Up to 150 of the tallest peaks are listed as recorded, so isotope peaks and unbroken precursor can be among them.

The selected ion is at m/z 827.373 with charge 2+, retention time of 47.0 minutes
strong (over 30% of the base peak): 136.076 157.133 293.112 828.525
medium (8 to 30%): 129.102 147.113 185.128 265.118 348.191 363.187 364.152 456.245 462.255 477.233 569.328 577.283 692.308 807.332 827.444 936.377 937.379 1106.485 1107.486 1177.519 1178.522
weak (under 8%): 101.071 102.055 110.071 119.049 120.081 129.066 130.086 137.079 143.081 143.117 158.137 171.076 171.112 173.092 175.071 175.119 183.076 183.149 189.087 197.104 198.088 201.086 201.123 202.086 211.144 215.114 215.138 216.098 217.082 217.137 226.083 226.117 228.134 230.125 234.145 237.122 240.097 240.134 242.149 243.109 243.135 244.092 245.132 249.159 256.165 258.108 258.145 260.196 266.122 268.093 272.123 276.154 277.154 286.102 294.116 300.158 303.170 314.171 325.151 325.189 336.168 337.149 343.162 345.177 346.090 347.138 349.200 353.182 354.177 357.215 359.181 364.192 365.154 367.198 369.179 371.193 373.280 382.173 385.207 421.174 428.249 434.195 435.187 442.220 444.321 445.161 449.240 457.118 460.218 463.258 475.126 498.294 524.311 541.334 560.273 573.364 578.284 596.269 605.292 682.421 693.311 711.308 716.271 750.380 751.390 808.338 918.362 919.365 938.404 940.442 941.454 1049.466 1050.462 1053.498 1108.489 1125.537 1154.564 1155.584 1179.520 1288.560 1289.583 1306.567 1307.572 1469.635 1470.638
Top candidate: AIYEAGLEDDDVSEK 90%
PTMs: none
Chemical formula: C70H108N16O30
Theoretical neutral mass: 1652.7417 Da
Intensity explained: 66%
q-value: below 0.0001
Neutral mass: 1652.731 Da
Residues whose order the peaks leave open: A1-I2
Annotated peaks: y1 = 147.113, y2 = 276.154, y3 = 363.187, y4 = 462.255, y5 = 577.283, y6 = 692.308, y7 = 807.332, y8 = 936.377, y9 = 1049.466, y10 = 1106.485, y11 = 1177.519, y12 = 1306.567, y13 = 1469.635, b2 = 185.128, b3 = 348.191, b4 = 477.233, b6 = 605.292, y1-18 = 129.102, y1-17 = 130.086, y2-18 = 258.145, y3-18 = 345.177, y8-18 = 918.362, y12-18 = 1288.560, a2 = 157.133, a4 = 449.240, int. AG-28 = 101.071, int. AG = 129.066, int. GL-28 = 143.117, int. GL = 171.112, int. EA-28 = 173.092, int. EA-18 = 183.076, int. SE-28 = 189.087, int. EA = 201.086, int. LE-28 = 215.138, int. SE = 217.082, int. EAG-18 = 240.097, int. AGL = 242.149, int. LE = 243.135, int. IY-28 = 249.159, int. EAG = 258.108, int. YE-28 = 265.118, int. IY = 277.154, int. YE = 293.112, int. DDD = 346.090, int. YEA = 364.152, int. EAGL = 371.193, int. YEAG = 421.174, E immonium = 102.055, Y immonium = 136.076, Y immonium M+1 = 137.079, a2 M+1 = 158.137, int. YE-28 M+1 = 266.122, int. YE M+1 = 294.116, y3 M+1 = 364.192, int. YEA M+1 = 365.154, y4 M+1 = 463.258, y5 M+1 = 578.284, y6 M+1 = 693.311, y7 M+1 = 808.338, y8-18 M+1 = 919.365, y8 M+1 = 937.379, y9 M+1 = 1050.462, y10 M+1 = 1107.486, y10 M+2 = 1108.489, y11 M+1 = 1178.522, y11 M+2 = 1179.520, y12 M+1 = 1307.572, y13 M+1 = 1470.638

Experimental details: Sample origin: Drosophila melanogaster. Digestion protease: trypsin. MS2 spectra: HCD, acquired on Q Exactive.